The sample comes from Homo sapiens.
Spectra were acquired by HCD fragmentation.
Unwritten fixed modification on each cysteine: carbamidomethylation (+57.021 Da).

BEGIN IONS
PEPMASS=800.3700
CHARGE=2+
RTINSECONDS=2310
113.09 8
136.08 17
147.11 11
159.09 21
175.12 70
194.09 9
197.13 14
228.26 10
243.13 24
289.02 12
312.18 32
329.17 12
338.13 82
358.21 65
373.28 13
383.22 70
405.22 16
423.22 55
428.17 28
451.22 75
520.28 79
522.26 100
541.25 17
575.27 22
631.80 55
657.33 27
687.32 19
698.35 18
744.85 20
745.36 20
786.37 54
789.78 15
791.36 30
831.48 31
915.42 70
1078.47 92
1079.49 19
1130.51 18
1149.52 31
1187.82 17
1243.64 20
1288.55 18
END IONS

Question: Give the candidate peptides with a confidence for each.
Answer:
1. [Gln->pyro-Glu]-QPELAYEEHHAHR	almost certain

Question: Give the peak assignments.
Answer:
175.12 y1
312.18 y2
383.22 y3
520.28 y4
657.33 y5
786.37 y6
915.42 y7
1078.47 y8
1149.52 y9
575.27 y9++
631.80 y10++
744.85 y12++
338.13 b3
451.22 b4
522.26 b5
1288.55 b11
687.32 y11-H2O++
423.22 a4
791.36 precursor-H2O++
243.13 internal-EL
136.08 Imm-Y